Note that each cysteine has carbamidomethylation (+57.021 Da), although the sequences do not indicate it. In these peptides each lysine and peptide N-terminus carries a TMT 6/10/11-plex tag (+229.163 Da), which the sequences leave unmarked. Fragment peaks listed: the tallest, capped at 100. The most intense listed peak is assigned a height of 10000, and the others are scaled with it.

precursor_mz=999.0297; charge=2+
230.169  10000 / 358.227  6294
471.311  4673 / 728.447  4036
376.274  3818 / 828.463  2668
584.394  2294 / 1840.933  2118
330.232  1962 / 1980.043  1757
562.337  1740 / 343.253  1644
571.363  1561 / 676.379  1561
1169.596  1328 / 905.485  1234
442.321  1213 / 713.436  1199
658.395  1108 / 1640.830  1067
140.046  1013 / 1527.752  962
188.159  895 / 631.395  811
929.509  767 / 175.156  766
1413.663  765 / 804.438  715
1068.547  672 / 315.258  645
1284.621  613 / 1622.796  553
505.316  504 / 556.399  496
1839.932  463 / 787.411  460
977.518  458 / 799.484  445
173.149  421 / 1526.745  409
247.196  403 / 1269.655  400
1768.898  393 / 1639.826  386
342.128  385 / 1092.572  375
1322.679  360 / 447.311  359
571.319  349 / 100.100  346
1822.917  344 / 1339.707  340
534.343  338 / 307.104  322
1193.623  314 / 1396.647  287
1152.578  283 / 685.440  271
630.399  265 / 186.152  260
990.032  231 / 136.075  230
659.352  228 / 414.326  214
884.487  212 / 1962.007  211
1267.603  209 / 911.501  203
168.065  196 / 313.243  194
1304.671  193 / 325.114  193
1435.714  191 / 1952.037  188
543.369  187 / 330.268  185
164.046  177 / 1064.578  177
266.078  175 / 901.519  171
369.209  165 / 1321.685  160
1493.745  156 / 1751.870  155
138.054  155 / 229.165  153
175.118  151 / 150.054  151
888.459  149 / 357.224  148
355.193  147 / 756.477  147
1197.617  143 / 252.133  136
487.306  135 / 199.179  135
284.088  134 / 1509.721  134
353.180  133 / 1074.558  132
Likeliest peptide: QLIEDTYTQNGEK (confidence 0.99)
Elemental formula: C81[13C]8H143N19[15N]2O30 | Calculated mass: 1996.0519 Da | Precursor mass error: -3.5 ppm | Share of listed intensity explained: 61% | Cleavages seen: 12 of 12 | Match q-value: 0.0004 | Protein: Group XV phospholipase A2 (NEMVEDRAFT_v1g192479, A7SQQ2) | Protein positions: 173-185 | Protein's organism: Nematostella vectensis | Precursor neutral mass: 1996.045 Da | Stretches of unproven order: none
Assigned peaks: 376.274 y1; 505.316 y2; 562.337 y3; 676.379 y4; 804.438 y5; 905.485 y6; 1068.547 y7; 1169.596 y8; 1284.621 y9; 1413.663 y10; 1526.745 y11; 1639.826 y12; 358.227 b1; 471.311 b2; 584.394 b3; 713.436 b4; 828.463 b5; 929.509 b6; 1092.572 b7; 1193.623 b8; 1321.685 b9; 1435.714 b10; 487.306 y2-H2O; 659.352 y4-NH3; 787.411 y5-NH3; 888.459 y6-NH3; 1152.578 y8-NH3; 1267.603 y9-NH3; 1396.647 y10-NH3; 1509.721 y11-NH3; 1622.796 y12-NH3; 911.501 b6-H2O; 1074.558 b7-H2O; 330.232 a1; 556.399 a3; 685.440 a4; 901.519 a6; 1064.578 a7; 990.032 precursor-H2O++; 136.075 Imm-Y; 230.169 whole tag

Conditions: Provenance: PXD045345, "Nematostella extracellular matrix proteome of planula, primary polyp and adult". Sample source (organism): Nematostella vectensis. Experimental condition: material: decellularized mesoglea (extracellular matrix). Enzymatic digestion was performed using trypsin. Instrument for these spectra: Q Exactive.